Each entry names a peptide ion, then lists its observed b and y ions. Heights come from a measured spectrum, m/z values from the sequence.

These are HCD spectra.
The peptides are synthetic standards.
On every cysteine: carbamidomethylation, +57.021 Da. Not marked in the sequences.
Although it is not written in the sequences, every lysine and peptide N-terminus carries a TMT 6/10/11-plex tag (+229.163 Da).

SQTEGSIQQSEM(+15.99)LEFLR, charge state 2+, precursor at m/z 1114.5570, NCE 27
• mz:175.119 int:435 y1
• mz:288.203 int:130 y2
• mz:317.202 int:304 b1
• mz:435.271 int:478 y3
• mz:445.261 int:478 b2
• mz:546.308 int:348 b3
• mz:564.314 int:174 y4
• mz:675.351 int:1000 b4
• mz:677.398 int:87 y5
• mz:732.373 int:174 b5
• mz:819.405 int:348 b6
• mz:824.433 int:261 y6
• mz:932.489 int:652 b7
• mz:953.476 int:87 y7
• mz:1040.508 int:304 y8
• mz:1060.547 int:522 b8
• mz:1168.567 int:217 y9
• mz:1188.606 int:304 b9
• mz:1275.638 int:87 b10
• mz:1296.625 int:174 y10
• mz:1404.680 int:174 b11
• mz:1553.763 int:174 y13

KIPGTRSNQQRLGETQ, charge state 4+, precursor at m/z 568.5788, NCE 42
• mz:147.076 int:760 y1
• mz:248.124 int:320 y2
• mz:294.218 int:1000 b1^2
• mz:350.760 int:750 b2^2
• mz:371.250 int:130 b6^3
• mz:427.797 int:140 b4^2
• mz:438.275 int:140 b8^3
• mz:478.321 int:140 b5^2
• mz:480.961 int:100 b9^3
• mz:523.647 int:180 b10^3
• mz:587.428 int:200 b1
• mz:656.909 int:90 b8^2
• mz:675.397 int:120 b14^3
• mz:700.512 int:60 b2
• mz:784.967 int:110 b10^2
• mz:786.398 int:580 y14^2
• mz:831.432 int:90 y7
• mz:842.940 int:90 y15^2
• mz:959.490 int:60 y8
• mz:1073.533 int:70 y9
• mz:1160.565 int:110 y10

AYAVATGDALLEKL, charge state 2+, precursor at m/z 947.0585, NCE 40
• mz:301.207 int:870 b1
• mz:464.271 int:790 b2
• mz:489.360 int:400 y2
• mz:535.308 int:1000 b3
• mz:618.402 int:240 y3
• mz:634.376 int:540 b4
• mz:705.413 int:270 b5
• mz:731.486 int:170 y4
• mz:806.461 int:80 b6
• mz:844.570 int:50 y5
• mz:863.482 int:20 b7
• mz:881.511 int:10 b13^2
• mz:915.608 int:130 y6
• mz:978.509 int:200 b8
• mz:1030.635 int:20 y7
• mz:1049.547 int:120 b9
• mz:1087.656 int:40 y8
• mz:1162.631 int:60 b10
• mz:1188.704 int:40 y9
• mz:1259.741 int:60 y10
• mz:1275.715 int:20 b11
• mz:1358.809 int:20 y11
• mz:1404.757 int:20 b12
• mz:1429.846 int:10 y12

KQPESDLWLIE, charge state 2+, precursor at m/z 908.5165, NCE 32
• mz:148.060 int:30 y1
• mz:261.145 int:100 y2
• mz:374.229 int:10 y3
• mz:514.811 int:20 b5^2
• mz:572.324 int:880 b6^2
• mz:587.428 int:70 b1
• mz:628.866 int:1000 b7^2
• mz:715.487 int:80 b2
• mz:721.906 int:1000 b8^2
• mz:778.448 int:660 b9^2
• mz:834.990 int:80 b10^2
• mz:941.582 int:20 b4
• mz:1143.641 int:80 b6
• mz:1256.725 int:80 b7
• mz:1442.804 int:30 b8

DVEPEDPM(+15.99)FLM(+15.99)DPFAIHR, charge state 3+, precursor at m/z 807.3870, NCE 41
• mz:175.119 int:290 y1
• mz:312.178 int:130 y2
• mz:322.187 int:10 y5^2
• mz:345.197 int:310 b1
• mz:370.714 int:30 y6^2
• mz:425.262 int:60 y3
• mz:444.266 int:240 b2
• mz:496.299 int:100 y4
• mz:573.308 int:840 b3
• mz:643.367 int:40 y5
• mz:670.361 int:40 b4
• mz:740.420 int:1000 y6
• mz:799.404 int:150 b5
• mz:855.447 int:70 y7
• mz:914.430 int:730 b6
• mz:1002.483 int:20 y8
• mz:1115.567 int:10 y9
• mz:1158.519 int:20 b8

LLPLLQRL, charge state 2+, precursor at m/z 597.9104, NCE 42
• mz:132.102 int:60 y1
• mz:288.203 int:100 y2
• mz:343.254 int:1000 b1
• mz:416.262 int:80 y3
• mz:456.338 int:900 b2
• mz:529.346 int:50 y4
• mz:553.391 int:70 b3
• mz:666.475 int:300 b4
• mz:739.482 int:170 y6
• mz:779.559 int:60 b5
• mz:852.567 int:60 y7

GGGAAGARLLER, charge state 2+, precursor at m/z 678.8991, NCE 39
• mz:175.119 int:1000 y1
• mz:287.192 int:120 b1
• mz:304.162 int:50 y2
• mz:344.213 int:60 b2
• mz:401.235 int:60 b3
• mz:414.238 int:160 b8^2
• mz:417.246 int:50 y3
• mz:470.780 int:70 b9^2
• mz:472.272 int:140 b4
• mz:527.322 int:150 b10^2
• mz:530.330 int:120 y4
• mz:543.309 int:140 b5
• mz:591.843 int:830 b11^2
• mz:671.367 int:170 b7
• mz:814.489 int:20 y7
• mz:827.469 int:40 b8
• mz:940.553 int:20 b9
• mz:1053.637 int:50 b10
• mz:1182.679 int:340 b11

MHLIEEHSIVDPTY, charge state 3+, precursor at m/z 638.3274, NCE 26
• mz:182.081 int:330 y1
• mz:283.129 int:60 y2
• mz:306.180 int:10 b3^2
• mz:361.211 int:10 b1
• mz:362.723 int:10 b4^2
• mz:380.182 int:120 y3
• mz:491.765 int:20 b6^2
• mz:495.209 int:30 y4
• mz:498.270 int:30 b2
• mz:560.295 int:90 b7^2
• mz:603.811 int:200 b8^2
• mz:611.354 int:20 b3
• mz:660.353 int:150 b9^2
• mz:709.887 int:210 b10^2
• mz:724.438 int:30 b4
• mz:767.400 int:1000 b11^2
• mz:815.927 int:60 b12^2
• mz:853.480 int:30 b5
• mz:866.451 int:100 b13^2
• mz:982.523 int:30 b6

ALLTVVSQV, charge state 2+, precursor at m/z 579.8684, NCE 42
• mz:118.086 int:40 y1
• mz:246.145 int:40 y2
• mz:301.207 int:200 b1
• mz:333.177 int:20 y3
• mz:414.291 int:390 b2
• mz:527.375 int:460 b3
• mz:628.423 int:1000 b4
• mz:727.492 int:460 b5
• mz:826.560 int:80 b6
• mz:913.592 int:20 b7

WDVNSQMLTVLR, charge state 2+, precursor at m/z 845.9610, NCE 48
• mz:175.119 int:750 y1
• mz:288.203 int:130 y2
• mz:387.271 int:80 y3
• mz:416.250 int:190 b1
• mz:488.319 int:70 y4
• mz:531.276 int:1000 b2
• mz:601.403 int:40 y5
• mz:630.345 int:310 b3
• mz:732.444 int:30 y6
• mz:744.388 int:260 b4
• mz:831.420 int:110 b5
• mz:947.534 int:20 y8
• mz:959.478 int:160 b6
• mz:1061.577 int:10 y9
• mz:1090.519 int:40 b7
• mz:1160.646 int:50 y10
• mz:1275.673 int:10 y11

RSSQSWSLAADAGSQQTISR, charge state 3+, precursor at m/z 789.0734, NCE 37
• mz:175.119 int:180 y1
• mz:262.151 int:140 y2
• mz:344.701 int:60 b4^2
• mz:375.235 int:50 y3
• mz:386.271 int:60 b1
• mz:388.217 int:170 b5^2
• mz:476.283 int:120 y4
• mz:481.256 int:250 b6^2
• mz:524.772 int:1000 b7^2
• mz:581.314 int:770 b8^2
• mz:604.341 int:130 y5
• mz:616.833 int:700 b9^2
• mz:652.351 int:210 b10^2
• mz:688.394 int:40 b4
• mz:709.865 int:670 b11^2
• mz:732.400 int:120 y6
• mz:745.383 int:130 b12^2
• mz:773.894 int:90 b13^2
• mz:775.426 int:110 b5
• mz:817.410 int:40 b14^2
• mz:819.432 int:190 y7
• mz:876.453 int:460 y8
• mz:881.440 int:40 b15^2
• mz:945.469 int:70 b16^2
• mz:947.490 int:580 y9
• mz:961.505 int:60 b6
• mz:1048.537 int:200 b7
• mz:1062.517 int:360 y10
• mz:1133.555 int:390 y11
• mz:1161.621 int:70 b8
• mz:1204.592 int:340 y12
• mz:1232.658 int:50 b9
• mz:1317.676 int:60 y13
• mz:1404.708 int:40 y14
• mz:1418.723 int:30 b11

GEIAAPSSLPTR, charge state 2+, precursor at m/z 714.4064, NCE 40
• mz:175.119 int:610 y1
• mz:276.167 int:30 y2
• mz:287.192 int:200 b1
• mz:373.219 int:320 y3
• mz:416.234 int:890 b2
• mz:486.303 int:110 y4
• mz:529.318 int:450 b3
• mz:573.336 int:60 y5
• mz:600.355 int:900 b4
• mz:660.367 int:30 y6
• mz:671.393 int:1000 b5
• mz:757.420 int:310 y7
• mz:768.445 int:20 b6
• mz:828.457 int:160 y8
• mz:855.477 int:100 b7
• mz:899.495 int:220 y9
• mz:942.509 int:160 b8
• mz:1012.579 int:180 y10
• mz:1055.593 int:60 b9
• mz:1141.621 int:40 y11
• mz:1253.694 int:80 b11

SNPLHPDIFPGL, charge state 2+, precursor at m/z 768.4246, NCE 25
• mz:286.176 int:490 y3
• mz:317.202 int:10 b1
• mz:431.245 int:40 b2
• mz:433.245 int:250 y4
• mz:438.250 int:10 b6^2
• mz:495.764 int:240 b7^2
• mz:528.298 int:10 b3
• mz:552.306 int:450 b8^2
• mz:553.306 int:60 y10^2
• mz:625.840 int:1000 b9^2
• mz:641.382 int:100 b4
• mz:674.367 int:70 b10^2
• mz:702.877 int:70 b11^2
• mz:758.408 int:190 y7
• mz:778.441 int:500 b5
• mz:895.467 int:30 y8
• mz:990.521 int:40 b7
• mz:1103.605 int:90 b8
• mz:1105.604 int:10 y10
• mz:1250.673 int:170 b9

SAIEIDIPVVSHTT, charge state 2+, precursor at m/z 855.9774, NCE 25
• mz:358.172 int:190 y3
• mz:445.204 int:300 y4
• mz:501.323 int:50 b3
• mz:544.273 int:160 y5
• mz:740.394 int:500 y7
• mz:743.450 int:120 b5
• mz:745.924 int:210 b12^2
• mz:796.448 int:640 b13^2
• mz:968.505 int:30 y9
• mz:971.561 int:1000 b7
• mz:1167.682 int:200 b9
• mz:1266.751 int:240 b10
• mz:1353.783 int:200 b11